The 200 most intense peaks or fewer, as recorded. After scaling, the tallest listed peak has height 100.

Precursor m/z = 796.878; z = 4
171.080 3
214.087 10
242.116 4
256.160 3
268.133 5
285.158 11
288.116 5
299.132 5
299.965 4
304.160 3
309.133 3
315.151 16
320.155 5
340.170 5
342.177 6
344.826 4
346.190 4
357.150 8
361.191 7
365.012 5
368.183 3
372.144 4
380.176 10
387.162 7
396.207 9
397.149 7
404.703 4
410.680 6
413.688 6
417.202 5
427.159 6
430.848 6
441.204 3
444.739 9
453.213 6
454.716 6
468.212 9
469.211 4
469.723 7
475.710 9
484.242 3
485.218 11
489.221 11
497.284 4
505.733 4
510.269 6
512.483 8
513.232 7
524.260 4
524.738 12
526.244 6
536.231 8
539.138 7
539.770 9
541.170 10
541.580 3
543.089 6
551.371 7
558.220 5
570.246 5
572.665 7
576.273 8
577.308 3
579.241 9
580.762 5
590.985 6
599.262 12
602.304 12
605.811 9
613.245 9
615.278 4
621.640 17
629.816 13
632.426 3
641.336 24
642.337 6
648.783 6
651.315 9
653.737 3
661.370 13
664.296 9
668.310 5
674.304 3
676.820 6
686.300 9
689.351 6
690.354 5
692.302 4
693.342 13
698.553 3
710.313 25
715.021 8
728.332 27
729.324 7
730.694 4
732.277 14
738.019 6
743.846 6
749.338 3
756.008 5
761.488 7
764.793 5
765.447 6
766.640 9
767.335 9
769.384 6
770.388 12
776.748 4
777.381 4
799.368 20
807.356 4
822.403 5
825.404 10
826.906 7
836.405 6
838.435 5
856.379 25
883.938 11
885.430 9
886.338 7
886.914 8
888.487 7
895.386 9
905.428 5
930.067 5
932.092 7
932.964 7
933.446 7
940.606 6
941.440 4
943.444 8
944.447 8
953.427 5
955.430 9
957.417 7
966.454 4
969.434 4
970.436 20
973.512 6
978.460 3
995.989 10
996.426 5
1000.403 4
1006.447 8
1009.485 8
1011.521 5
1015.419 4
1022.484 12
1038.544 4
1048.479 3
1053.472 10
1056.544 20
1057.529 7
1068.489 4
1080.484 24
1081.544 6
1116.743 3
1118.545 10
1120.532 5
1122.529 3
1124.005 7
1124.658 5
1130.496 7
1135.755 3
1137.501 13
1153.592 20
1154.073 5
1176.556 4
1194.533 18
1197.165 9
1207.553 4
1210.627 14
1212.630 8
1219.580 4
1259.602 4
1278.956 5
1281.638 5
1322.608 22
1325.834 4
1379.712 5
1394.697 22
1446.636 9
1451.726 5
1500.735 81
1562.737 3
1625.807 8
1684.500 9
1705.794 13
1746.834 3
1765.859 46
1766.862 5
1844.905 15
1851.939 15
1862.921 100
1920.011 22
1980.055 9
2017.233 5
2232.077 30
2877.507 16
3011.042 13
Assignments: y2 304.160 | y3 361.191 | y10 1056.544 | y11 1153.592 | y11^2+ 577.308 | y12 1210.627 | y12^2+ 605.811 | y13 1281.638 | y13^2+ 641.336 | y14 1394.697 | y15 1451.726 | y18^2+ 826.906 | y19 1765.859 | y20 1862.921 | y20^3+ 621.640 | y22^2+ 995.989 | y25 2232.077 | b3 242.116 | b4 299.132 | b9 799.368 | b10 856.379 | b11 953.427 | b14 1194.533 | b16 1322.608 | y10-H2O 1038.544 | y14-NH3^2+ 689.351 | y20-H2O 1844.905 | y23-H2O^2+ 1022.484 | b11-H2O^2+ 468.212 | b12-H2O 1048.479 | b12-H2O^2+ 524.738 | b14-H2O 1176.556 | b22-H2O^2+ 886.914 | internal GPP[+15.9949] 268.133 | internal QGV 285.158 | y19 iso1 1766.862
Sequence: GAP[+15.9949]GEKGEGGPP[+15.9949]GAAGPP[+15.9949]GGSGP[+15.9949]AGPP[+15.9949]GP[+15.9949]QGVKGER, speculative / GAP[+15.9949]GEKGEGGP[+15.9949]PGAAGPP[+15.9949]GGSGP[+15.9949]AGPP[+15.9949]GP[+15.9949]QGVKGER, speculative
The peaks do not settle the modification site.
Neutral mass: 3183.483 Da

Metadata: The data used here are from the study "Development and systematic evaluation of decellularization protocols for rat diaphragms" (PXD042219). Sample: Rattus norvegicus. Proteins were digested with trypsin. Tandem mass spectra were obtained on impact II.